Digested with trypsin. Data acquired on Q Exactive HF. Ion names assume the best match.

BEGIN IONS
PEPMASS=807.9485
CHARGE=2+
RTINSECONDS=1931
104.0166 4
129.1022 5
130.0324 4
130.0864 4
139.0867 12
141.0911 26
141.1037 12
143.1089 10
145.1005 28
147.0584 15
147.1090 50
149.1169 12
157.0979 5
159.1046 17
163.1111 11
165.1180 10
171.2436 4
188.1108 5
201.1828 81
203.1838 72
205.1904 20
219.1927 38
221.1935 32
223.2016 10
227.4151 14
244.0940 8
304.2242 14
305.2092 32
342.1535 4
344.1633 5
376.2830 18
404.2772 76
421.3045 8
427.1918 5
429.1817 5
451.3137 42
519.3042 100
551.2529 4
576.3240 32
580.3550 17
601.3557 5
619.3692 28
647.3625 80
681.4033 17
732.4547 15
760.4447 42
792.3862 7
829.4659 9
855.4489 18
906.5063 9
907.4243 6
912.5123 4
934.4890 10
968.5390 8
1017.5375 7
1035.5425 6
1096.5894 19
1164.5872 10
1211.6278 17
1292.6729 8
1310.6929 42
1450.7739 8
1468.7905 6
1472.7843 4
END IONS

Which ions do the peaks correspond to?
451.31 y_1 +K[iTRAQ8plex], 580.36 y_2 +E, 681.40 y_3 +T, 855.45 y_4 +C[Propionamide], 968.54 y_5 +L, 1096.59 y_7 +GA, 1211.63 y_8 +D, 404.28 b_1 +[iTRAQ8plex]-V, 519.30 b_2 +D, 576.32 b_3 +G, 647.36 b_4 +A, 760.44 b_5 +L, 934.49 b_6 +C[Propionamide], 1035.54 b_7 +T, 1164.59 b_8 +E, 1017.54 b_7-H2O, 376.28 a_1, 619.37 a_4, 732.45 a_5, 305.21 intact tag

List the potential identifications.
[iTRAQ8plex]-VDGALC[Propionamide]TEK[iTRAQ8plex], probability 90%

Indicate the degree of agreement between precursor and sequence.
m/z calculated: 807.9527. Resulting error: -5.2 ppm.